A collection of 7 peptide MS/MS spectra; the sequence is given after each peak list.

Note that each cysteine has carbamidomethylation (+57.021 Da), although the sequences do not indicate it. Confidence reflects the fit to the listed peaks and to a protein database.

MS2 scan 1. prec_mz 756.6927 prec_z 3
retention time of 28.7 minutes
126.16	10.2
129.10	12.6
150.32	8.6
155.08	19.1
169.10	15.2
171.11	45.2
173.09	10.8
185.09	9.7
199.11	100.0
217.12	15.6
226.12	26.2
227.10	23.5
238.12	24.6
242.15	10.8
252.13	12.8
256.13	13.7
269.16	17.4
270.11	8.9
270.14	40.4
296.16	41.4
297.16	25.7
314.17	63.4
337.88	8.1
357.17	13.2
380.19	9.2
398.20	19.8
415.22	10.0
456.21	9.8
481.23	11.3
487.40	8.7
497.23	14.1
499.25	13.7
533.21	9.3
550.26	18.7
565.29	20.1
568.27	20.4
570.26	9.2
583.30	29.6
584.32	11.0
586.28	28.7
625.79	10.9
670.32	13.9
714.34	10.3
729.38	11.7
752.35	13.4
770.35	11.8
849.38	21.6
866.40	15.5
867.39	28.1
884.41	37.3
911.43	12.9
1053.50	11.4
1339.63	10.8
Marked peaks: {"y2": 217.12, "y3": 314.17, "y4": 415.22, "y6": 583.30, "b2": 155.08, "b3": 226.12, "b4": 297.16, "b5": 398.20, "b6": 499.25, "b7": 586.28, "b9": 770.35, "b10": 884.41, "y2-18": 199.11, "y3-18": 296.16, "y6-18": 565.29, "y10-18": 911.43, "b5-18": 380.19, "b6-18": 481.23, "b7-18": 568.27, "b9-18": 752.35, "b10-18": 866.40, "b10-17": 867.39, "a4": 269.16, "int PA": 169.10, "int AT": 173.09, "int SP": 185.09, "int PGT-18": 238.12, "int PAT-18": 252.13, "int PGT": 256.13, "int PAT": 270.14, "int TSPA": 357.17}
Shortlist:
1) GPAATTSPSNPGTEATGTSPATPTP: 0.99

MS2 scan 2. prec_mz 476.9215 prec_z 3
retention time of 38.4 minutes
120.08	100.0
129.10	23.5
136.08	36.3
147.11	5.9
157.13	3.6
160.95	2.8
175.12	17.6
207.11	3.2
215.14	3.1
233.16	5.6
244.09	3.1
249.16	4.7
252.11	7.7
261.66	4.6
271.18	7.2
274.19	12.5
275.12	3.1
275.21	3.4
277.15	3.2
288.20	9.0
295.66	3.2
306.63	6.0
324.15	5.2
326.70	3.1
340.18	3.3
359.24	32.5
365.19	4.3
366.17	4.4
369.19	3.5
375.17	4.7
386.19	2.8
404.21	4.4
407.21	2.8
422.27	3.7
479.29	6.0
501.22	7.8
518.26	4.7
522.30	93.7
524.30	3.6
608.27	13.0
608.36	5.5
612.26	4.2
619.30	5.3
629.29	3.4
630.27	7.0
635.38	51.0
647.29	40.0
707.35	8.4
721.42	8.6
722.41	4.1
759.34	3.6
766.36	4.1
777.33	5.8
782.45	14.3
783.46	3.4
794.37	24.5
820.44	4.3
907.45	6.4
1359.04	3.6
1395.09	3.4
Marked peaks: {"y1": 175.12, "y2": 288.20, "y3": 359.24, "y4": 522.30, "y4(2+)": 261.66, "y5": 635.38, "y6": 782.45, "b4": 404.21, "b5": 518.26, "b6": 647.29, "b6(2+)": 324.15, "b7": 794.37, "b8": 907.45, "y2-17": 271.18, "b5-17": 501.22, "b6-18": 629.29, "b6-17": 630.27, "b7-17": 777.33, "b11-17(2+)": 619.30, "int NE": 244.09, "int LY-28": 249.16, "int LY": 277.15, "immonium F": 120.08, "immonium Y": 136.08}
Shortlist:
1) KSSTNEFLYAIR: 0.99

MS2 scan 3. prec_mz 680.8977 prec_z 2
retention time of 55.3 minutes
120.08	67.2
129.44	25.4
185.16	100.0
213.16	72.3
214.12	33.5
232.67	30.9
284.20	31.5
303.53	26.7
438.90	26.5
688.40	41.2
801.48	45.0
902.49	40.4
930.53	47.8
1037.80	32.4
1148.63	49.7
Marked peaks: {"y6": 688.40, "y7": 801.48, "y8": 930.53, "y10": 1148.63, "b2": 213.16, "b3": 284.20, "a2": 185.16, "immonium F": 120.08}
Shortlist:
1) LVAFEIAM[Oxidation]PIIK: 0.90

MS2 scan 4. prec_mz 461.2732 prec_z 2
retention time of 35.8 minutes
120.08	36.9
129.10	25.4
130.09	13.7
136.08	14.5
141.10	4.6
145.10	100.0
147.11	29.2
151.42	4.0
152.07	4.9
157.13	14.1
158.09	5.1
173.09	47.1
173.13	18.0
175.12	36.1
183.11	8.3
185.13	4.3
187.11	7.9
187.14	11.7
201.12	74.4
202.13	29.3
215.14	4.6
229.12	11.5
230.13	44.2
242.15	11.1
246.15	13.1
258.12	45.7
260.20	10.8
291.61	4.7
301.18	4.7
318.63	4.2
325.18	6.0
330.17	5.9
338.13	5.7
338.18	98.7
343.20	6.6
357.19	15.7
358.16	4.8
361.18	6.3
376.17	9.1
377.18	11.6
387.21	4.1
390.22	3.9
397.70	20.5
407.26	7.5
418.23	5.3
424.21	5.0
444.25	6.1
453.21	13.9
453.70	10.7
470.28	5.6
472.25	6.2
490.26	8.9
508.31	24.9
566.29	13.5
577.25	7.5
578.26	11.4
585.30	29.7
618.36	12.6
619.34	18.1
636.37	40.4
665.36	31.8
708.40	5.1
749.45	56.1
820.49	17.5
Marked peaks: {"y1": 147.11, "y2": 260.20, "y3": 407.26, "y4": 508.31, "y5": 636.37, "y6": 749.45, "y7": 820.49, "b2": 173.09, "y1-18": 129.10, "y1-17": 130.09, "y5-18": 618.36, "y5-17": 619.34, "a2": 145.10, "int QTF": 377.18, "immonium F": 120.08}
Shortlist:
1) TAIQTFIK: 0.99

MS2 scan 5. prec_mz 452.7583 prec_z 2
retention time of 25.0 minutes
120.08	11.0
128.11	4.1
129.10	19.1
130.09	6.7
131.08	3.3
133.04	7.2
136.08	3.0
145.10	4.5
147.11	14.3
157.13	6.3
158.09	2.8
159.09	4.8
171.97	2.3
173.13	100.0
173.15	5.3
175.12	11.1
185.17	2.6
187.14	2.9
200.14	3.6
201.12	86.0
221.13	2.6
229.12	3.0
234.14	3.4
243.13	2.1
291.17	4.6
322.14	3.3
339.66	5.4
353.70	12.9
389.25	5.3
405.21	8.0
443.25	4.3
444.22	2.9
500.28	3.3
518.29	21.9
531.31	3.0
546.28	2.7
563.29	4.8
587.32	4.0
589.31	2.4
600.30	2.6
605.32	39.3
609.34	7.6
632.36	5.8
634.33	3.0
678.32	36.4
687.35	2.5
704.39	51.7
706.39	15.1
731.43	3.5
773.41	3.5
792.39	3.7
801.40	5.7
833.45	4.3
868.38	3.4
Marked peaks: {"y1": 147.11, "y2": 234.14, "y3": 291.17, "y4": 405.21, "y5": 518.29, "y6": 605.32, "y7": 704.39, "b2": 201.12, "y1-18": 129.10, "y1-17": 130.09, "y5-18": 500.28, "y6-18": 587.32, "a2": 173.13}
Shortlist:
1) SLVSLNGSK: 0.99

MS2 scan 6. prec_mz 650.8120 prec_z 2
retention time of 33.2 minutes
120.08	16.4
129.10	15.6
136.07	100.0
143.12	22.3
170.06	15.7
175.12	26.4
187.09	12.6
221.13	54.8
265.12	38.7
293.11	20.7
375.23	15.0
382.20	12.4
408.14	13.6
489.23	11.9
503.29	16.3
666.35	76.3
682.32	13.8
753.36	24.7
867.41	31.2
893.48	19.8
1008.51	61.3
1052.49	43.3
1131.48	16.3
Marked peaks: {"y1": 175.12, "y3": 375.23, "y4": 503.29, "y5": 666.35, "y7": 893.48, "y8": 1008.51, "b2": 293.11, "b3": 408.14, "a2": 265.12, "immonium Y": 136.07}
Shortlist:
1) YEDNIYQLSR: 0.99

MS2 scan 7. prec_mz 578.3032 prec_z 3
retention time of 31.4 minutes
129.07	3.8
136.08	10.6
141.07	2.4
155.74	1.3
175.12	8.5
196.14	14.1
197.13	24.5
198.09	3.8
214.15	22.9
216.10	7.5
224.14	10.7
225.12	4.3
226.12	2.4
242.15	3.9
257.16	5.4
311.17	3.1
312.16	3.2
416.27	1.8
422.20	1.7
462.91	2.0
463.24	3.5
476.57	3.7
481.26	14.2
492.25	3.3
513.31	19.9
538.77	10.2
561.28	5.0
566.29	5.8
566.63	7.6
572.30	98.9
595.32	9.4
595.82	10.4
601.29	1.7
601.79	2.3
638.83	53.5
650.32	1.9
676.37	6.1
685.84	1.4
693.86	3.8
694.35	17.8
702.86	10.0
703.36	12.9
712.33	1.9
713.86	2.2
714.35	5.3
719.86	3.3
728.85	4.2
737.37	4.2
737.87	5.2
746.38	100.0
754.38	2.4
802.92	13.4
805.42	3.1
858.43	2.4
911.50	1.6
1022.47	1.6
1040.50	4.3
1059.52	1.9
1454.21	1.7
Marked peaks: {"y1": 175.12, "y4": 513.31, "y4(2+)": 257.16, "y5": 676.37, "y6": 805.42, "y7(2+)": 481.26, "y8(2+)": 538.77, "y9(2+)": 595.32, "y10(2+)": 638.83, "y11(2+)": 702.86, "y12(2+)": 746.38, "y13(2+)": 802.92, "b2": 242.15, "y8-17": 1059.52, "y11-17(2+)": 694.35, "y12-18(2+)": 737.37, "y12-17(2+)": 737.87, "b2-18": 224.14, "b2-17": 225.12, "b3-18": 311.17, "b3-17": 312.16, "b9-17": 1040.50, "b10-18(2+)": 601.79, "b12-18(2+)": 714.35, "a2": 214.15, "precursor-18(3+)": 572.30, "int SQ-18": 198.09, "int SQ": 216.10, "int PQ": 226.12, "immonium Y": 136.08, "y9(2+) isotope": 595.82, "y11(2+) isotope": 703.36}
Shortlist:
1) QLSQSLDREYPQIR: 0.99

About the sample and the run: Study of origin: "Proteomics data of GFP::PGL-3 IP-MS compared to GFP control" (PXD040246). The sample derives from Caenorhabditis elegans. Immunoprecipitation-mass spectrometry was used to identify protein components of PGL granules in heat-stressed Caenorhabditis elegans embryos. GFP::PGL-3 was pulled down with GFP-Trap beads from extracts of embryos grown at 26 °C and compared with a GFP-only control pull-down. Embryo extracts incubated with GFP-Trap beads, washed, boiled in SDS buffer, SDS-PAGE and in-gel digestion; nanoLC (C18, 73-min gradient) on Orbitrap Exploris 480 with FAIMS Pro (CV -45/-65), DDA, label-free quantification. Conditions of this sample: material: embryos; treatment: heat stress (26 °C); extract: GFP-Trap immunoprecipitation. Protease: trypsin. The spectra come from Orbitrap Exploris 480, and fragmentation was by HCD.